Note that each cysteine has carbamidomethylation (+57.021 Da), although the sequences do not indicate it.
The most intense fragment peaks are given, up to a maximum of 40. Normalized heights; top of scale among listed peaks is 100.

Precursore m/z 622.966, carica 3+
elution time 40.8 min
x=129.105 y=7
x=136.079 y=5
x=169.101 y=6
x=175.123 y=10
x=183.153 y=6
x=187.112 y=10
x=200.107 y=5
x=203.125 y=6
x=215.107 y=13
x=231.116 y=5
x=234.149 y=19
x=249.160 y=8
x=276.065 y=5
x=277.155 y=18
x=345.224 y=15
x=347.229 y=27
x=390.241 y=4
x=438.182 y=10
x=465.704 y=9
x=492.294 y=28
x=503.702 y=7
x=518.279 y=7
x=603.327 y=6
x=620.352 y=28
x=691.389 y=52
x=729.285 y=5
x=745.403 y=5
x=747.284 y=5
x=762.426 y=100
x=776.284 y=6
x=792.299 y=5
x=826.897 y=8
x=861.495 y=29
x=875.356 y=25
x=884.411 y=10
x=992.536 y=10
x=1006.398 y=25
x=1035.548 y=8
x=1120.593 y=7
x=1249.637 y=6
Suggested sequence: VDCDKEQMVAAQFGLR 99%
Modified residues: only the fixed ones | Matched intensity: 69% | Backbone bonds with an ion: 11 of 15 | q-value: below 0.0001 | Protein's organism: Photorhabdus laumondii | Residues the ladder does not order: C3-K5, G14-R16
Labelled peaks: AQ internal = 200.107, MV-CO internal = 203.125, MV internal = 231.116, DC internal = 276.065, y3 = 345.224, b7++ = 438.182, y4 = 492.294, b8++ = 503.702, y5-NH3 = 603.327, y5 = 620.352, y6 = 691.389, b6-H2O = 729.285, y7-NH3 = 745.403, y7 = 762.426, y14++ = 826.897, y8 = 861.495, b7 = 875.356, y15++ = 884.411, y9 = 992.536, b8 = 1006.398, y10 = 1120.593, y11 = 1249.637

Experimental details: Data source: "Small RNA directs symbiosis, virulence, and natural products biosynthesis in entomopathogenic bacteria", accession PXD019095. Species sampled: Photorhabdus laumondii. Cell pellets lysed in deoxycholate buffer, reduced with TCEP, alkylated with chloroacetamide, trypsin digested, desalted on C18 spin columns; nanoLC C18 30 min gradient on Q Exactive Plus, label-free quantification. The digest was prepared with trypsin.